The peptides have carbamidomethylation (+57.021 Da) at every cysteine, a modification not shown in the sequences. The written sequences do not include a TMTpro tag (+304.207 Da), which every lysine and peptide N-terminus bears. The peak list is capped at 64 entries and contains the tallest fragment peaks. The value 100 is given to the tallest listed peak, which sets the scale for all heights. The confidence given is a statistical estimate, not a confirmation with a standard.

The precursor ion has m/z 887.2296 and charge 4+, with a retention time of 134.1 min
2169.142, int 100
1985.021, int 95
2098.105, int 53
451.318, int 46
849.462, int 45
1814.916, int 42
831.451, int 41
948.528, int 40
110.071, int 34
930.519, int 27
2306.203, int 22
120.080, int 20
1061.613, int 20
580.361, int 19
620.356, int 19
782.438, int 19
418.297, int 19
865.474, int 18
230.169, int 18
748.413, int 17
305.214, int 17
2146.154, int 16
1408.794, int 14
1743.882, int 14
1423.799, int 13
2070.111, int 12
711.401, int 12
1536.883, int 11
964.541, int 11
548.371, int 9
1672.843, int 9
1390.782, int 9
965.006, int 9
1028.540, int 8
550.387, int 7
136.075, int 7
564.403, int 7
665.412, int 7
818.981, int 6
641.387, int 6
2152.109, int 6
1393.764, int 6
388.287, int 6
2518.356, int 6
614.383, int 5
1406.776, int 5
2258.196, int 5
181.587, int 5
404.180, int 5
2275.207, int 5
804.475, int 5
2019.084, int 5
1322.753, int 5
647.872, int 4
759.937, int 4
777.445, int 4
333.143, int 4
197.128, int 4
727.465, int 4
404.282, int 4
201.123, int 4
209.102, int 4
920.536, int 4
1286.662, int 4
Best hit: LSDQTVLFQGAGEAALGIAHLVVM[Oxidation]AMEK plus a sodium ion in place of a proton (+21.982 Da), site not determined
ID confidence: 90%
Annotation: y1 451.32, y2 580.36, y3 711.40, y4 782.44, y6 1028.54, b1 418.30, b3 620.36, b4 748.41, b5 849.46, b6 948.53, b7 1061.61, b10 1393.76, b13 1672.84, b14 1743.88, b15 1814.92, b17 1985.02, b18 2098.11, b19 2169.14, b20 2306.20, b22 2518.36, y5-CH4SO 865.47, y6-CH4SO 964.54, y19-CH4SO 2146.15, b5-H2O 831.45, b6-H2O 930.52, b19-NH3 2152.11, a6 920.54, a18 2070.11, int TV 201.12, int AH 209.10, imm(H) 110.07, imm(F) 120.08, tag ion 305.21

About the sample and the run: Taxonomy: Mus musculus. Sample conditions: material: chondrocytes; extract: total protein (unenriched); fraction: 11. Enzymatic digestion was performed using trypsin. Data acquired on Orbitrap Fusion Lumos.